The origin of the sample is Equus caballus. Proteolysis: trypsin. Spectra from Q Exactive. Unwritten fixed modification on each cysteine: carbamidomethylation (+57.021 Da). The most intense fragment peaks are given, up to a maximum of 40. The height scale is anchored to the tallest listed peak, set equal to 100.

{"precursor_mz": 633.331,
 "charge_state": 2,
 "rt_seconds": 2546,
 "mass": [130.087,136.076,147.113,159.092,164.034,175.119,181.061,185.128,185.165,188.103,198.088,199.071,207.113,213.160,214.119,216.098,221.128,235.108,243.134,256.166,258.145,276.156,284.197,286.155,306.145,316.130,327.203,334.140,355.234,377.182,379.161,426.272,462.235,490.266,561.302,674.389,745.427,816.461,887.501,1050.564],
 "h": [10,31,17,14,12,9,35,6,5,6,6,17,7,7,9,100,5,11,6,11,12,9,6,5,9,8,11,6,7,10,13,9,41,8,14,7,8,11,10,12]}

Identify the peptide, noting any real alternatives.
#1 SQYAAALVWEK - very high, 99%

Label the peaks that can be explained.
- y1, 147.11
- y2, 276.16
- y3, 462.24
- y4, 561.30
- y5, 674.39
- y6, 745.43
- y7, 816.46
- y8, 887.50
- y9, 1050.56
- b2, 216.10
- b3, 379.16
- y1-NH3, 130.09
- y2-H2O, 258.15
- b2-H2O, 198.09
- b2-NH3, 199.07
- a2, 188.10
- int AL, 185.13
- int LV-CO, 185.17
- int YA-CO, 207.11
- int LV, 213.16
- int AAA, 214.12
- int YA, 235.11
- int AAL, 256.17
- int ALV, 284.20
- int VW, 286.16
- int YAA, 306.15
- int WE, 316.13
- int AAAL, 327.20
- int AALV, 355.23
- int YAAA, 377.18
- Imm-Y, 136.08
- Imm-W, 159.09